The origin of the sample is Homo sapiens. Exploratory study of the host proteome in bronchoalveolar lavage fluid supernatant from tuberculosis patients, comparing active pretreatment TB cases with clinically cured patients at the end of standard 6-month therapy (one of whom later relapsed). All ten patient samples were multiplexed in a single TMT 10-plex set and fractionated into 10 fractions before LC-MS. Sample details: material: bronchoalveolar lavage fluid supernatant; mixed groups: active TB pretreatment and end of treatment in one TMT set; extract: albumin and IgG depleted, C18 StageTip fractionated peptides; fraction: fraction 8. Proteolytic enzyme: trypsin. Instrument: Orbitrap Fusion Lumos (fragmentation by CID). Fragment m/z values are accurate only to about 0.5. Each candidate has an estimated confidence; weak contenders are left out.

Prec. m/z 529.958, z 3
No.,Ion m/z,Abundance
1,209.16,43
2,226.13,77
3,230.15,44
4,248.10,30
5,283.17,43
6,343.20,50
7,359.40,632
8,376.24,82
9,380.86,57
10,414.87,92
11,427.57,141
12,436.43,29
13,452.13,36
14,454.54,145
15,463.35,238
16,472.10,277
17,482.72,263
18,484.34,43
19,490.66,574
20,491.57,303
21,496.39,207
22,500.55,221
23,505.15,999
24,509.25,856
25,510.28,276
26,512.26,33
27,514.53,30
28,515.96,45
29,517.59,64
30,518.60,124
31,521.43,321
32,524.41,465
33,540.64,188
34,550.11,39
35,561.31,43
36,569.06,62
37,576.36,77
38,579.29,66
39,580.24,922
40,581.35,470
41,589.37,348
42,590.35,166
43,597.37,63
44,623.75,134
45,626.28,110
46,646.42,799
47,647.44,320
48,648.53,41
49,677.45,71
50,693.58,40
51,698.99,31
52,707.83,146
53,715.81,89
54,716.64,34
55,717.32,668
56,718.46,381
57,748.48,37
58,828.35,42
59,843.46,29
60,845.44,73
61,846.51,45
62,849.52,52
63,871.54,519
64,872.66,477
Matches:
#1 (tmt)-IFVGPQHAGNYR (very strong, 99%)
Molecular formula: C70[13C]4H111N20[15N]O18
Theoretical neutral mass: 1586.8520 Da
Bond coverage: 10 of 11
Protein's organism: Homo sapiens
Neutral mass: 1586.852 Da
Specificity: one end was not made by the enzyme
Peak labels: 452.13 y3 | 509.25 y4 | 580.24 y5 | 717.32 y6 | 359.40 y6++ | 845.44 y7 | 472.10 y8++ | 500.55 y9++ | 623.75 y11++ | 343.20 b1 | 589.37 b3 | 646.42 b4 | 871.54 b6 | 436.43 b6++ | 505.15 b7++ | 540.64 b8++ | 569.06 b9++ | 626.28 b10++ | 707.83 b11++ | 828.35 y7-NH3 | 561.31 a3 | 510.28 y4 M+1 | 581.35 y5 M+1 | 590.35 b3 M+1 | 647.44 b4 M+1 | 718.46 y6 M+1 | 846.51 y7 M+1